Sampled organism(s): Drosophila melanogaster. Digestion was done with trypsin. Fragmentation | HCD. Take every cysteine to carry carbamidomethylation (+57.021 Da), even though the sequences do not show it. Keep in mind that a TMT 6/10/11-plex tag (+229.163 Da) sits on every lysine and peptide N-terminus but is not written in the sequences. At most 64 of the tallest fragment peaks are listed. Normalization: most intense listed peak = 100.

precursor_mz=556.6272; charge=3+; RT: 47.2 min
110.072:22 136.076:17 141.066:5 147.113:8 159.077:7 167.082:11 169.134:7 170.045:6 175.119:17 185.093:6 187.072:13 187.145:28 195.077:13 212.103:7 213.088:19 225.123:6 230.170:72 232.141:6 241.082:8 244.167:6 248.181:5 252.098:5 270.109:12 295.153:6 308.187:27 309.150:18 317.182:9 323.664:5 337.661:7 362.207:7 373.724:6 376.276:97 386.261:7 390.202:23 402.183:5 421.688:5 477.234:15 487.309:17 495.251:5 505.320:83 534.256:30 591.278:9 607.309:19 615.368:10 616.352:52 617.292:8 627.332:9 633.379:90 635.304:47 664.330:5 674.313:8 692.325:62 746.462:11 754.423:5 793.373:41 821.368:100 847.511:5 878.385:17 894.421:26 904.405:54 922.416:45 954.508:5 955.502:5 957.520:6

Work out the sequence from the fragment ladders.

The precursor appears at m/z 556.6272 with charge 3+; its neutral mass is 1666.860 Da.

The y-ion series, read from the C-terminus, with a start of 19.018 (water plus a proton):
y1 376.276: +357.258 = K(+229.16)
y2 505.320: +129.044 = E
y3 633.379: +128.059 = Q
y4 746.462: +113.083 = L/I
y5 847.511: +101.049 = T
What remains between the final y ion and the whole peptide (MH+)? 820.36 = an unresolved gap

b ions, from the N-terminus, starting at a proton (1.007):
b1 390.202: +389.195 = C(+57.02) with the terminal +229.16
b2 477.234: +87.032 = S
b3 534.256: +57.022 = G
b4 635.304: +101.048 = T
b5 692.325: +57.021 = G
b6 821.368: +129.043 = E
b7 922.416: +101.048 = T

Record: peptide CSGTGETIQEK, matched; mass 1666.860 Da, calculated. The masses do not tell L from I, so that choice is not read from the ladders.

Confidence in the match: high
Peak labels:
- int(GT-H2O), 141.066
- int(GT), 159.077
- int(GE), 187.072
- intact tag, 230.170
- y3-H2O(2+), 308.187
- a1, 362.207
- y1, 376.276
- b1, 390.202
- b2, 477.234
- y2-H2O, 487.309
- y2, 505.320
- b3, 534.256
- a4, 607.309
- y3-H2O, 615.368
- y3-NH3, 616.352
- b4-H2O, 617.292
- y3, 633.379
- b4, 635.304
- a5, 664.330
- b5-H2O, 674.313
- b5, 692.325
- y4, 746.462
- a6, 793.373
- b6, 821.368
- y5, 847.511
- a7, 894.421
- b7-H2O, 904.405
- b7, 922.416